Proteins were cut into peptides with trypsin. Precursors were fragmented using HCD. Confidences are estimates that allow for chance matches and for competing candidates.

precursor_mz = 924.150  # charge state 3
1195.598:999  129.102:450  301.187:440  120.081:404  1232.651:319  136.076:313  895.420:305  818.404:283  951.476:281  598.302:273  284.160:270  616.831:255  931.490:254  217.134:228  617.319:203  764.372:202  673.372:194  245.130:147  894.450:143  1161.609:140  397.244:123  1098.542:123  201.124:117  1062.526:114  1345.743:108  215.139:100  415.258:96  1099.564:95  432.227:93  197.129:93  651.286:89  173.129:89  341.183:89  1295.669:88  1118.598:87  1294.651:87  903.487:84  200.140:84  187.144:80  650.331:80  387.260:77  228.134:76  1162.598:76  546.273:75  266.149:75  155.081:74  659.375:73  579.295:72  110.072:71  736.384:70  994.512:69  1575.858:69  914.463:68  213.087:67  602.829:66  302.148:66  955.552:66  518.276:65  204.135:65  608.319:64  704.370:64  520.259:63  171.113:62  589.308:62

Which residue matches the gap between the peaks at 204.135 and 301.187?
That is a gap of 97.052, so it matches proline (P) (residue mass 97.053).

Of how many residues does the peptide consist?
It contains 25 residues.

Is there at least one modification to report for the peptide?
Negative.

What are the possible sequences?
LSTLPDKLSYNIMVPFGPFAFMPGK
ID confidence: 0.99
Alternative assignments: -

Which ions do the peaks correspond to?
immonium F (120.081) | y1-H2O (129.102) | immonium Y (136.076) | int. GP (155.081) | a2 (173.129) | int. TL-CO (187.144) | int. VP (197.129) | int. NI-CO (200.140) | b2 (201.124) | y2 (204.135) | int. PD (213.087) | int. TL (215.139) | int. NI (228.134) | int. IM (245.130) | b3-H2O (284.160) | y3 (301.187) | int. PFG (302.148) | int. PDK (341.183) | a4 (387.260) | b4-H2O (397.244) | b4 (415.258) | y4 (432.227) | int. PFGPF (546.273) | y5 (579.295) | y11²⁺ (598.302) | b11-NH3²⁺ (608.319) | b11²⁺ (616.831) | y6 (650.331) | b12²⁺ (673.372) | y15-NH3²⁺ (818.404) | y8 (894.450) | y9 (951.476) | b9 (955.552) | y10 (1098.542) | b10 (1118.598) | b21-NH3²⁺ (1161.609) | y11 (1195.598) | b11 (1232.651) | y12 (1294.651) | b12 (1345.743) | b14 (1575.858)

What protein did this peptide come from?
Unconventional prefoldin RPB5 interactor 1 (URI1, O94763), residues 65 to 89.

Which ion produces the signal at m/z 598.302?
m/z: 598.302 | Ion: y11²⁺ | Description: the last 11 residues (PFGPFAFMPGK), charge 2+

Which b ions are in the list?
b2, b4, b9, b10, b11, b12 and b14.